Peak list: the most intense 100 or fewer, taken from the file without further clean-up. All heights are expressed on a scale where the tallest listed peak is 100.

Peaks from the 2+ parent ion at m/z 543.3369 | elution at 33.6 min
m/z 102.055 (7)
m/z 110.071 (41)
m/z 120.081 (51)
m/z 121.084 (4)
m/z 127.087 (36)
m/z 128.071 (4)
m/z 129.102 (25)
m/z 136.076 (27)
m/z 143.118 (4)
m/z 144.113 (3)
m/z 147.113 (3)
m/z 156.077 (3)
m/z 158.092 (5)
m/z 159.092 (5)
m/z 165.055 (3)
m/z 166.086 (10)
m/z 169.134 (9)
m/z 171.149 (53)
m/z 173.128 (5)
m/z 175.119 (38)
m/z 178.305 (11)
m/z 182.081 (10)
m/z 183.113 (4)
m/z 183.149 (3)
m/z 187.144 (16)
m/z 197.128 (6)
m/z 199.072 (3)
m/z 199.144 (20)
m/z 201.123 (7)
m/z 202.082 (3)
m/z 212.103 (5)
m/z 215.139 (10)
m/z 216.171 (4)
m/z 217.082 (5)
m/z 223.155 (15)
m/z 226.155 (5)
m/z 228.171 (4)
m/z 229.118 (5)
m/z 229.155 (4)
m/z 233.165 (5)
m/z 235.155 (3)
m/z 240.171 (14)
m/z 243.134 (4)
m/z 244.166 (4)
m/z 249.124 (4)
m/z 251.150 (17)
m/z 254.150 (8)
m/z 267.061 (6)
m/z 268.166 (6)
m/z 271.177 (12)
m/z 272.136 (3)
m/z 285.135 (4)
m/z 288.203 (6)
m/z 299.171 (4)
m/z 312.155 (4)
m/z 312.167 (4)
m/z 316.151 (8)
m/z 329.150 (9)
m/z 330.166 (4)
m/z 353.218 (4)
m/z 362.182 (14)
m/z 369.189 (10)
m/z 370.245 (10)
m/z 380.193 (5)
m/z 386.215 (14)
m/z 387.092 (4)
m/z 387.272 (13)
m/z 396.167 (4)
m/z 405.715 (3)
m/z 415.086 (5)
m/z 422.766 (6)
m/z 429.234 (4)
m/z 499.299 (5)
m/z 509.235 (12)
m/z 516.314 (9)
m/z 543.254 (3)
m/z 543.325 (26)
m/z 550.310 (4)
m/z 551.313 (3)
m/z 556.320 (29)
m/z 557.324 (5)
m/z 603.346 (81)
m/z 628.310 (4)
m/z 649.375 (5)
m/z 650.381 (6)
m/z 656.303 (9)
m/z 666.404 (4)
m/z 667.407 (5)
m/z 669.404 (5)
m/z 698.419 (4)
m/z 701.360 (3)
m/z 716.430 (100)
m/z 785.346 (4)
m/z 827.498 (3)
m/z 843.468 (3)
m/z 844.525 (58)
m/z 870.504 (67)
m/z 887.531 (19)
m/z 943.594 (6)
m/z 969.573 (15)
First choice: VVK[Carbamyl]LSEVIR
Probability correct: 65%
Other possibilities: [Carbamyl]-VVKLSEVIR (confidence 20%)
Protein: Adenosylhomocysteinase (O3P69_002437, A0AAW0UKG0) | Protein's organism: Scylla paramamosain | Neutral mass: 1084.659 Da
Explained peaks, assuming the first:
imm E 102.055
y1-NH3 158.092
a2 171.149
y1 175.119
b2 199.144
b4-H2O++ 233.165
y2-NH3 271.177
y2 288.203
internal-LSE-H2O 312.155
internal-SEV 316.151
internal-LSE 330.166
b3-NH3 353.218
b3 370.245
y3 387.272
internal-LSEV 429.234
y4 516.314
y5 603.346
y6-H2O 698.419
y6 716.430
y7-NH3 870.504
y7 887.531
y8-NH3 969.573

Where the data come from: Material from Scylla paramamosain was analysed. Proteins were subjected to digestion with trypsin. Tandem mass spectra were obtained on Orbitrap Fusion Lumos by means of HCD fragmentation.